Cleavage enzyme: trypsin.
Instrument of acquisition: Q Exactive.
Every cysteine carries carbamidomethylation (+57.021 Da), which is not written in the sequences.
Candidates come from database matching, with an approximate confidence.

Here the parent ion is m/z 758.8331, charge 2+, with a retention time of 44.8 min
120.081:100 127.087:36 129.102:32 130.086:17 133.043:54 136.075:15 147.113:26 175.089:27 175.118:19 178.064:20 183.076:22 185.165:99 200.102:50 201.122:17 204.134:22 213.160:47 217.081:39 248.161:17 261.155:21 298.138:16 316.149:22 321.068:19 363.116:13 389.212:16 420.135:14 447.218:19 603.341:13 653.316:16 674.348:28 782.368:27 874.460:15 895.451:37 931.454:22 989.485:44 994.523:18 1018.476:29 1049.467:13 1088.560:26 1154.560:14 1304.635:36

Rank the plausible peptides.
AMCCVLENYQTK
Confidence in the match: secure, 99%
Alternative assignments: none

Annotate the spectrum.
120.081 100 unassigned
127.087 36 unassigned
129.102 32 y1-H2O
130.086 17 y1-NH3
133.043 54 imm C(cam)
136.075 15 imm Y
147.113 26 y1
175.089 27 a2
175.118 19 unassigned
178.064 20 unassigned
183.076 22 unassigned
185.165 99 unassigned
200.102 50 unassigned
201.122 17 unassigned
204.134 22 unassigned
213.160 47 unassigned
217.081 39 unassigned
248.161 17 y2
261.155 21 unassigned
298.138 16 unassigned
316.149 22 unassigned
321.068 19 unassigned
363.116 13 b3
389.212 16 unassigned
420.135 14 unassigned
447.218 19 unassigned
603.341 13 unassigned
653.316 16 unassigned
674.348 28 unassigned
782.368 27 y6
874.460 15 unassigned
895.451 37 y7
931.454 22 unassigned
989.485 44 unassigned
994.523 18 y8
1018.476 29 unassigned
1049.467 13 unassigned
1088.560 26 unassigned
1154.560 14 y9
1304.635 36 unassigned